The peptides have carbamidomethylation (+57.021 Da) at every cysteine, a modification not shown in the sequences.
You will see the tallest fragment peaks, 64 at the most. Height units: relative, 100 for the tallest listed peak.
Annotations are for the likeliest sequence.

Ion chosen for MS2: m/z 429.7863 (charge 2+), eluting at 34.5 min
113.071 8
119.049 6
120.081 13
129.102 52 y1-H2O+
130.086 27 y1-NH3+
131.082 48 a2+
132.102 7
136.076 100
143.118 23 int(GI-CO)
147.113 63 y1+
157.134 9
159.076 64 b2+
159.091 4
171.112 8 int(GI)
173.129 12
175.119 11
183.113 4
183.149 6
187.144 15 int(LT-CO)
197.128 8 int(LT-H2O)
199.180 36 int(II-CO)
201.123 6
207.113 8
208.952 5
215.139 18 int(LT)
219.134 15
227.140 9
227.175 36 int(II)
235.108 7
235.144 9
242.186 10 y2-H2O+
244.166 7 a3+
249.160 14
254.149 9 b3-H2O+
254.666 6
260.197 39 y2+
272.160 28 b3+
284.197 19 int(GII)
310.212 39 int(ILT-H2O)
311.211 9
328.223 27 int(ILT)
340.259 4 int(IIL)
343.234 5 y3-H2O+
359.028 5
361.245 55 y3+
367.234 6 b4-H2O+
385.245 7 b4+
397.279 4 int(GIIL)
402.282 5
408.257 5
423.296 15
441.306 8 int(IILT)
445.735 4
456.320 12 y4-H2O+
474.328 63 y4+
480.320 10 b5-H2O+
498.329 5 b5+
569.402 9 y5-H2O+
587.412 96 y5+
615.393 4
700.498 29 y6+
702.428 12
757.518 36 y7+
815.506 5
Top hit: TGIILTLK
Chance of being right: 0.99
Calculated monoisotopic mass: 857.5586 Da
Precursor error: -0.6 ppm
Matched intensity: 74%
Cleavages seen: 7 of 7
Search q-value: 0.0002
Stretches of unproven order: none

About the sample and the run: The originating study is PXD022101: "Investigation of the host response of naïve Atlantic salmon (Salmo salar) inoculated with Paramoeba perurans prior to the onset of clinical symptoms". The sample comes from Salmo salar. Sample conditions: material: blood serum. The protein sample was treated with trypsin for digestion. For these measurements the instrument was Q Exactive and fragmentation was done by HCD.